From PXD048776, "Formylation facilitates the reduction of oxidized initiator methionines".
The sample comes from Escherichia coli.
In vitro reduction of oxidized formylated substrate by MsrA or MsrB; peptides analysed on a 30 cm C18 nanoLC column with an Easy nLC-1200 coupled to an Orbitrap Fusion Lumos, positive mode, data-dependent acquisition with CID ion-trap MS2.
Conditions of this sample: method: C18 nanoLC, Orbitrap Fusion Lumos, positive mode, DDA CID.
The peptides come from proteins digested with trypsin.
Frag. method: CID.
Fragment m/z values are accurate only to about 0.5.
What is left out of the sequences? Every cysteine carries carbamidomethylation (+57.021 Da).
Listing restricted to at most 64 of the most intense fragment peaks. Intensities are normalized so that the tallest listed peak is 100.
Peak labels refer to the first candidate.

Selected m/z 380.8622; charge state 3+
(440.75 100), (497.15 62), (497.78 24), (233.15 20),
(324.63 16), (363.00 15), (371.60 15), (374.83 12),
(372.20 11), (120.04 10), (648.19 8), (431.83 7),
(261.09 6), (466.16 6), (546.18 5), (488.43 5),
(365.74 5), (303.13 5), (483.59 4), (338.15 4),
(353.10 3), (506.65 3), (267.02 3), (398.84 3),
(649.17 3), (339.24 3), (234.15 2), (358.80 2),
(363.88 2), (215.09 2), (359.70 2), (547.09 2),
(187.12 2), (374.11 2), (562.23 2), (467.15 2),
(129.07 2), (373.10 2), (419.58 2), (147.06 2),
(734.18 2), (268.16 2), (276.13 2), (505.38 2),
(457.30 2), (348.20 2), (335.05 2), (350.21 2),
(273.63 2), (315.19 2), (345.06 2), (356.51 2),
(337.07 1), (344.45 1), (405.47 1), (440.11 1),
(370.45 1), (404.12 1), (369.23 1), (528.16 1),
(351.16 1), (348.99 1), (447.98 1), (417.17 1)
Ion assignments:
120.04  Imm-F
233.15  a2
261.09  b2
303.13  y3
338.15  b5^2
363.00  y6^2
374.83  parent-18^3
440.75  y7^2
466.16  y4
467.15  y4 isotope
497.15  y8^2
546.18  b4
547.09  b4 isotope
Putative IDs:
#1 FLREEM[Dioxidation]GVK - fairly confident
Share of listed intensity explained: 59%
Backbone bonds with an ion: 6 of 8
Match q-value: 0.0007
From protein: Isocitrate dehydrogenase [NADP] (icd, P08200)
Location: 178-186
Taxon: Escherichia coli
Measured neutral mass: 1139.565 Da
Order not fixed by the main ion series: G7-K9